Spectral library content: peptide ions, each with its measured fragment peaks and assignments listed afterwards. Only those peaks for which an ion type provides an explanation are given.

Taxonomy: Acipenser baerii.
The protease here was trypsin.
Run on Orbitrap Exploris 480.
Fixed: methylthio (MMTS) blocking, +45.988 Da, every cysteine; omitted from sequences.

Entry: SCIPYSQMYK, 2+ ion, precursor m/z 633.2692
Mz 101.071 Int 14 (Imm-Q)
Mz 130.084 Int 10 (y1-NH3)
Mz 136.075 Int 9 (Imm-Y)
Mz 147.111 Int 24 (y1)
Mz 237.036 Int 31 (b2)
Mz 607.258 Int 11 (PYSQM internal)
Mz 656.302 Int 24 (y5)
Mz 819.373 Int 21 (y6)
Mz 916.423 Int 100 (y7)
Estimated confidence: almost certain, 99%

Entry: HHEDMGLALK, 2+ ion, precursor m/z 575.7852
Mz 110.071 Int 100 (Imm-H)
Mz 129.101 Int 37 (y1-H2O)
Mz 130.084 Int 25 (y1-NH3)
Mz 147.113 Int 51 (y1)
Mz 247.130 Int 10 (a2)
Mz 260.198 Int 23 (y2)
Mz 267.107 Int 7 (HE internal)
Mz 275.125 Int 42 (b2)
Mz 331.235 Int 14 (y3)
Mz 382.135 Int 5 (HED internal)
Mz 386.158 Int 10 (b3-H2O)
Mz 410.673 Int 7 (b7^2)
Mz 519.196 Int 8 (b4)
Mz 632.380 Int 13 (y6)
Mz 707.256 Int 39 (b6)
Mz 747.408 Int 13 (y7)
Mz 792.346 Int 6 (a7)
Mz 820.345 Int 41 (b7)
Mz 863.382 Int 14 (a8)
Mz 873.374 Int 7 (b8-H2O)
Mz 876.451 Int 42 (y8)
Mz 891.378 Int 61 (b8)
Mz 1004.462 Int 10 (b9)
Mz 1013.509 Int 90 (y9)
Mz 1150.570 Int 41 (precursor)
Estimated confidence: almost certain, 99%